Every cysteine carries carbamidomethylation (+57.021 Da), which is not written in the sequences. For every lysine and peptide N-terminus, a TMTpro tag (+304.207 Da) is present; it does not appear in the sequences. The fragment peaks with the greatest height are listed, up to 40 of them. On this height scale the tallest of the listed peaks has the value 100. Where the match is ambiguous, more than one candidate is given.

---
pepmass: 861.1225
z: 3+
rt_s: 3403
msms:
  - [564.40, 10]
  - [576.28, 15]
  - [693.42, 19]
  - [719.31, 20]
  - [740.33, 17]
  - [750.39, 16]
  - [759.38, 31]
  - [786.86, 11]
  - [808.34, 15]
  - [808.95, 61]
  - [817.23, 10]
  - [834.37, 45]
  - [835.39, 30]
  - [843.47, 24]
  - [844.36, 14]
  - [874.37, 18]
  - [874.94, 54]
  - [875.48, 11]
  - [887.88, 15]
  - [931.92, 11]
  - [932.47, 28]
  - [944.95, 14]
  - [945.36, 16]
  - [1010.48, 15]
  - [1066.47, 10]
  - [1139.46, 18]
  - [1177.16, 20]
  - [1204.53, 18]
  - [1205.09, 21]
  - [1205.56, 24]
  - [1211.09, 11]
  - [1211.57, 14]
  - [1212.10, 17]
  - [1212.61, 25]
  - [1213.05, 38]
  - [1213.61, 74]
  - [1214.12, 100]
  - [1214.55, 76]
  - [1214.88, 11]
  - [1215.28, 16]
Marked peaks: y10++ at 874.94, b5 at 834.37, b5 isotope at 835.39, y11++ at 932.47, b4 at 719.31, y3 at 693.42, b8 at 1139.46, a3 at 576.28, y6 at 1010.48, y4 at 808.34, b11++ at 887.88, b12++ at 944.95, b14++ at 1066.47, y2 at 564.40
Best match: NANDDGTFKSDDELK
Match confidence: 99%
Molecular formula: C92[13C]21H180N22[15N]6O39; Theoretical neutral mass: 2580.3489 Da; Bonds covered: 8 of 14; Measured neutral mass: 2580.346 Da; Residues whose order the peaks leave open: N1-D4, G6-F8, S10-D11

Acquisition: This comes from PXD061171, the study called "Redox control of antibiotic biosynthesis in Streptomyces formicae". Source organism: Streptomyces formicae. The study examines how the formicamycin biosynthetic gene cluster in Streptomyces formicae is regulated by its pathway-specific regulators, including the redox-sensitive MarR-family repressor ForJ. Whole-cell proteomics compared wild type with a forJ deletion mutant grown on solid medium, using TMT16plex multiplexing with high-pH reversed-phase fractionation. Sample details: material: whole-cell biomass; medium: SFM agar; time: 5 days growth. The peptides come from proteins digested with trypsin. Mass spectrometer Orbitrap Eclipse, fragmentation CID. Fragment masses are of low resolution, good to about 0.5 m/z.